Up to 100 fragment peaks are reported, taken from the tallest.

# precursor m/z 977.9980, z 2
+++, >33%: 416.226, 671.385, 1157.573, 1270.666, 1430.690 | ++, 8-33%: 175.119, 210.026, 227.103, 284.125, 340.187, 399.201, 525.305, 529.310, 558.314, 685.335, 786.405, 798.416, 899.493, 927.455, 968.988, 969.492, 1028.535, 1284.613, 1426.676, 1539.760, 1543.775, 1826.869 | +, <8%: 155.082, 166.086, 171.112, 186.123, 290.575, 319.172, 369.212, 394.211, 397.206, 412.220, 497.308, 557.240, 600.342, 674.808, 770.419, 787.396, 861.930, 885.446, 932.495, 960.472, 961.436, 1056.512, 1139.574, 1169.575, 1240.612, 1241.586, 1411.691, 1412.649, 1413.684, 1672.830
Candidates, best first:
- KGPELC(+57.02)LEELDAAIPGSR 0.99
Mods: carbamidomethylation on C6
Elemental formula: C83H139N23O29S
Calculated monoisotopic mass: 1953.9830 Da
Precursor error: -0.8 ppm
Matched intensity: 87%
Measured neutral mass: 1953.981 Da
Order taken from the database: G16-S17
Peak assignments: 155.08 [internal-GP], 175.12 [y(1)], 186.12 [b(2)], 227.10 [internal-PE], 284.13 [internal-GPE], 319.17 [y(3)], 340.19 [internal-PEL], 394.21 [b(4)-H2O], 397.21 [internal-GPEL], 399.20 [y(4)-NH3], 412.22 [b(4)], 416.23 [y(4)], 497.31 [a(5)], 525.31 [b(5)], 529.31 [y(5)], 600.34 [y(6)], 671.39 [y(7)], 685.34 [b(6)], 770.42 [a(7)], 786.41 [y(8)], 798.42 [b(7)], 885.45 [y(16)++], 899.49 [y(9)], 927.46 [b(8)], 968.99 [p-H2O++], 969.49 [p-NH3++], 1028.54 [y(10)], 1056.51 [b(9)], 1139.57 [y(11)-H2O], 1157.57 [y(11)], 1169.58 [b(10)], 1270.67 [y(12)], 1284.61 [b(11)], 1413.68 [y(13)-NH3], 1426.68 [b(13)], 1430.69 [y(13)], 1539.76 [b(14)], 1543.78 [y(14)], 1672.83 [y(15)], 1826.87 [y(17)]

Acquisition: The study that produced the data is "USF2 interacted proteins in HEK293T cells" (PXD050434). The origin of the sample is Homo sapiens. Conditions of this sample: strain: HEK293T; material: cells; genotype: overexpression of GFP-USF2; treatment: GFP-Trap pull-down (bait GFP-USF2); extract: GFP-Trap eluate. Enzyme used for proteolysis: trypsin. The instrument was Orbitrap Exploris 240, and the fragmentation method was HCD.